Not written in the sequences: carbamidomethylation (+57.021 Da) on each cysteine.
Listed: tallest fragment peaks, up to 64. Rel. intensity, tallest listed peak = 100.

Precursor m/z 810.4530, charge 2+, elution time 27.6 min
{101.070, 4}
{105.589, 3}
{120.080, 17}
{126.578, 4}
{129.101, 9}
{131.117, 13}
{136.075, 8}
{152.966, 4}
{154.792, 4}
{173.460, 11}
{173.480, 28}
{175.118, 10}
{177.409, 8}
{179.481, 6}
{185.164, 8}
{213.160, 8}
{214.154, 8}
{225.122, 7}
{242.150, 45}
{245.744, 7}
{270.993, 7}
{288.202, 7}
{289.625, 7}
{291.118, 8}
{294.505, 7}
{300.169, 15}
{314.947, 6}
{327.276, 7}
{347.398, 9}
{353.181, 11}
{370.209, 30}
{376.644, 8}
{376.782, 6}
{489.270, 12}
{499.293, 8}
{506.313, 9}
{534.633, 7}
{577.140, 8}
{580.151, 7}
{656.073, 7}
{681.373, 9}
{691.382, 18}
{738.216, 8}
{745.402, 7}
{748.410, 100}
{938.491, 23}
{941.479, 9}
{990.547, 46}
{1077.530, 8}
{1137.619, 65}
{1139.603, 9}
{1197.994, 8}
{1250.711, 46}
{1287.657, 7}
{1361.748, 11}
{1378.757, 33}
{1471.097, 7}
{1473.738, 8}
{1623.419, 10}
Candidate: LQQLFK(+114.04)GGQFAIR
Match confidence: high
Next best: none in contention
Modified residues: a diglycine remnant of ubiquitin on K6
Formula: C74H118N22O19
Monoisotopic mass: 1618.8944 Da
Mass error: -1.8 ppm
Intensity explained: 60%
Cleavages seen: 9 of 12
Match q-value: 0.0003
Observed mass: 1618.891 Da
Order not fixed by the main ion series: L1-Q2, G8-Q9, F10-A11
Assigned peaks: immonium Q = 101.070, immonium F = 120.080, y1 = 175.118, a2 = 214.154, b2-NH3 = 225.122, b2 = 242.150, y2 = 288.202, internal K(+114.04)G = 300.169, b3-NH3 = 353.181, b3 = 370.209, y4 = 506.313, y11-NH3²⁺ = 681.373, y6 = 691.382, y12-NH3²⁺ = 745.402, y7 = 748.410, y8 = 990.547, y9 = 1137.619, y10 = 1250.711, y11-NH3 = 1361.748, y11 = 1378.757

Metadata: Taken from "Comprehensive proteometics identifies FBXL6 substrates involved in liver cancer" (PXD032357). The sample was prepared from Mus musculus. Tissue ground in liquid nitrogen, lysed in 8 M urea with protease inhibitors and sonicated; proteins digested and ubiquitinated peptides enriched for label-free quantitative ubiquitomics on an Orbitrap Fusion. Recorded for this sample: material: liver tissue; health: normal tissue. Peptides were produced with trypsin as the protease. Setup: Orbitrap Fusion, HCD.